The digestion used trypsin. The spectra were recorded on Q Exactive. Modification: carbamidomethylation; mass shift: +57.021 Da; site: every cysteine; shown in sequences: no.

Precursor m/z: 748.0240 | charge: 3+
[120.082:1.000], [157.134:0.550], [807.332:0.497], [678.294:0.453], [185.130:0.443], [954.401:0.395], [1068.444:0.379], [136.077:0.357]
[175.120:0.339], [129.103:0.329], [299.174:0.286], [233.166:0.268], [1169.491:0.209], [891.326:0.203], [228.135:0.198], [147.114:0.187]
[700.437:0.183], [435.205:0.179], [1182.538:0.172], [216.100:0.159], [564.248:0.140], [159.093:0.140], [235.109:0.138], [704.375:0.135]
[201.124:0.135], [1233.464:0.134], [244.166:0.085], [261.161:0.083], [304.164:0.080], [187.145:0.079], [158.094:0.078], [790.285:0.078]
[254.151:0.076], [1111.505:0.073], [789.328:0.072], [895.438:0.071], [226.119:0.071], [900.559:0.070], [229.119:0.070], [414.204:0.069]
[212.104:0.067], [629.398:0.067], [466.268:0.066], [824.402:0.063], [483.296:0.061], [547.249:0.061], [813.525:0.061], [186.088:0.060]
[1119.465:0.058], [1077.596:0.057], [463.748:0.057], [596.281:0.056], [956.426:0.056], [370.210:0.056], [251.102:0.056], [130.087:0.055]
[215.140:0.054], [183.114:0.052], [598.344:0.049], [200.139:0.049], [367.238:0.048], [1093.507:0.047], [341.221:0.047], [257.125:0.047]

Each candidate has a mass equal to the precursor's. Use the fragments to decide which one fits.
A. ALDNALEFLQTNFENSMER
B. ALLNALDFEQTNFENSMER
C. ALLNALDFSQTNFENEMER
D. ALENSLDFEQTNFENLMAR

Answer: C

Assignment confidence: 0.99
Fragment annotation: 120.082 is immonium F, 157.134 is a2, 158.094 is y1-NH3, 175.120 is y1, 185.130 is b2, 186.088 is internal NA, 200.139 is internal LN-CO, 201.124 is internal LD-CO, 216.100 is internal SQ, 228.135 is internal LN, 229.119 is internal LD, 235.109 is internal FS, 299.174 is internal LNA, 304.164 is y2, 341.221 is internal LLN, 414.204 is internal NALD, 435.205 is y3, 466.268 is b5-NH3, 483.296 is b5, 564.248 is y4, 678.294 is y5, 789.328 is y6-H2O, 807.332 is y6, 954.401 is y7, 1068.444 is y8, 1169.491 is y9